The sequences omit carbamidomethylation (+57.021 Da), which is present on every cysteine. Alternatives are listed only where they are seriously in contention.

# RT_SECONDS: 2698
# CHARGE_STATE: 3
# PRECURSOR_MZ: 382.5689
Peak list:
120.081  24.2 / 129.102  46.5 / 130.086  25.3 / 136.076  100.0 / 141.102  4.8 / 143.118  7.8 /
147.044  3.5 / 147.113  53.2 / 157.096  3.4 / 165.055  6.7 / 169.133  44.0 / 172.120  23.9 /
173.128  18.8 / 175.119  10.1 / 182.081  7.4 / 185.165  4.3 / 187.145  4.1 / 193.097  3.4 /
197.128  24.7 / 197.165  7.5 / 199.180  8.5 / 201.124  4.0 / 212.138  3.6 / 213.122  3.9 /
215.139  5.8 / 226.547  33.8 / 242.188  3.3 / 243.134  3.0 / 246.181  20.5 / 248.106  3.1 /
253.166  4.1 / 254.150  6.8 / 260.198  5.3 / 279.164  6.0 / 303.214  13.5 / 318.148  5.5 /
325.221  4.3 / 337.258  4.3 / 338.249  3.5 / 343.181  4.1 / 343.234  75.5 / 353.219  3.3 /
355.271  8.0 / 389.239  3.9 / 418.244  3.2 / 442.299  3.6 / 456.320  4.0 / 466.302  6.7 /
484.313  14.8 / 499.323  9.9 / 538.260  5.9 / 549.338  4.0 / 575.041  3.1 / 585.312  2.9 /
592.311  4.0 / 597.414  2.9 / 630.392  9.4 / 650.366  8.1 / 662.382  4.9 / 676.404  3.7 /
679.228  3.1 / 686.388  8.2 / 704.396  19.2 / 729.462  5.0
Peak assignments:
- y(1)+ +K, 147.113
- y(2)+ +V, 246.181
- y(3)+ +P, 343.234
- y(3)++, 172.120
- y(4)+ +V, 442.299
- y(5)+ +G, 499.323
- y(6)+ +Y, 662.382
- b(2)+ +KL, 242.188
- b(3)+ +L, 355.271
- b(4)+ +E, 484.313
- b(6)+ +YG, 704.396
- y(1)-H2O+, 129.102
- y(1)-NH3+, 130.086
- y(3)-H2O+, 325.221
- b(3)-H2O+, 337.258
- b(3)-NH3+, 338.249
- b(3)-H2O++, 169.133
- b(4)-H2O+, 466.302
- b(6)-H2O+, 686.388
- a(4)+, 456.320
- a(6)+, 676.404
- internal GV, 157.096
- internal VP, 197.128
- internal LE-CO, 215.139
- internal LE, 243.134
- internal GVP, 254.150
- internal GVPV, 353.219
- immonium Y, 136.076
Proposed peptide: KLLEYGVPVK - near certain
Elemental formula: C55H92N12O14; Theoretical neutral mass: 1144.6856 Da; Share of listed intensity explained: 68%; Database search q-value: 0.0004; Taxon: Fervidobacterium changbaicum; Order not shown by the fragments: K1-L2

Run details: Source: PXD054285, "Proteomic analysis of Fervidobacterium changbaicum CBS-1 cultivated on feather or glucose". This sample is of Fervidobacterium changbaicum origin. Conditions of this sample: strain: CBS-1; genome: CP026721. Protease: trypsin. Instrument used: Orbitrap Exploris 480.